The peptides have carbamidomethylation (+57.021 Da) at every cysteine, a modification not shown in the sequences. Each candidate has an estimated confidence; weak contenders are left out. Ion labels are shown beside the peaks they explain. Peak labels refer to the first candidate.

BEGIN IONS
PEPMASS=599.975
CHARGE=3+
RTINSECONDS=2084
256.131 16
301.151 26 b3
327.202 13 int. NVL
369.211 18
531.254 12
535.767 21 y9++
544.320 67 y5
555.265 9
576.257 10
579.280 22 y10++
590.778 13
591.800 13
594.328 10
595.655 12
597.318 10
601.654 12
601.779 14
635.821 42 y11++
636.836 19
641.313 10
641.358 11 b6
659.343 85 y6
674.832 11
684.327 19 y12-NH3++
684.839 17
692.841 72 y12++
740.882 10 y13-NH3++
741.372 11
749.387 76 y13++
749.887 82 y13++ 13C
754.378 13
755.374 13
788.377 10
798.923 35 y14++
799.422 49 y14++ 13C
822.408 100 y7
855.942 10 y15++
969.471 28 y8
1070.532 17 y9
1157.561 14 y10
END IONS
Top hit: SNVLNLSTFYDGSRPK - very high
Modifications: none
Chemical formula: C79H124N22O26
Calculated mass: 1796.9057 Da
Intensity explained: 76%
Backbone bonds with an ion: 11 of 15
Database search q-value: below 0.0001
Neutral mass: 1796.903 Da
Order not fixed by the main ion series: G12-K16

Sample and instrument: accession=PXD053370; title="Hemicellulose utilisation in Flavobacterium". The sample derives from Flavobacterium sp. F52. Cultures harvested at mid-late growth, lysed by boiling in LDS buffer, single SDS-PAGE gel band excised, reduced/alkylated, trypsin digested; nanoLC-ESI-MS/MS on Orbitrap Fusion, 60 min gradient, 25 cm column; MaxQuant LFQ. Experimental condition: strain: DSM2064 (UW101); material: whole cells; medium: minimal A medium with xyloglucan. Digestion protease: trypsin. The data come from Orbitrap Fusion.